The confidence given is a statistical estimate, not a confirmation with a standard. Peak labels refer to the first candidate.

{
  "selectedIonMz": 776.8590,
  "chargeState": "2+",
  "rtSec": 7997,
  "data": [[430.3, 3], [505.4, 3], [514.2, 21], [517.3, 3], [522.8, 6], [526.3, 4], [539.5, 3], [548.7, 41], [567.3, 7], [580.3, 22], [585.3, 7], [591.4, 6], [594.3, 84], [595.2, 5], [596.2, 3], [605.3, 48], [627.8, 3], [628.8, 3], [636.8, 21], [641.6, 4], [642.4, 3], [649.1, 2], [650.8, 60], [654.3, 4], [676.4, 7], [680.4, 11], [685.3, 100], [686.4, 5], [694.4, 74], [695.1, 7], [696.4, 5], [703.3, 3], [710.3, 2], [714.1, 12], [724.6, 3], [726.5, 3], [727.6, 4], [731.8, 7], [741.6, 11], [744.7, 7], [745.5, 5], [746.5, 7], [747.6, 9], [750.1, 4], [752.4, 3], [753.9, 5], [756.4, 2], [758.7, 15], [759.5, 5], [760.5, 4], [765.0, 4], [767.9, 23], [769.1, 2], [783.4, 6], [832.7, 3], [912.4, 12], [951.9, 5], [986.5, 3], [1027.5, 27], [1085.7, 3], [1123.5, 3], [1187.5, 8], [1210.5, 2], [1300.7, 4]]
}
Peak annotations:
430.3	b2+
514.2	b7++
526.3	y4+
567.3	b3+
594.3	b8++
650.8	b9++
654.3	b4+
694.4	b10++
752.4	y6-H2O+
767.9	precursor-H2O++
783.4	b5+
912.4	b6+
986.5	y8+
1027.5	b7+
1123.5	y9+
1187.5	b8+
1210.5	y10+
1300.7	b9+
Candidate sequences:
1) [TMT6plex]-ISHSEEDC[Carbamidomethyl]LSF, 99%
Error: -2.8 ppm
From protein: Complement C3 (C3, P01026)
Position in protein: 1451-1461
Protein's organism: Rattus norvegicus
Peptide ends: one end was not made by the enzyme

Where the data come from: Organism of origin: Rattus norvegicus. Sample details: strain: Han Wistar (RjHan:WI); time: 12 weeks on diet; diet: CDAA and CSAA animals mixed in one TMT plex. Proteolysis was carried out with trypsin. Mass spectrometer: Orbitrap Fusion Lumos. Fragmentation method: CID. Fragment m/z values are accurate only to about 0.5.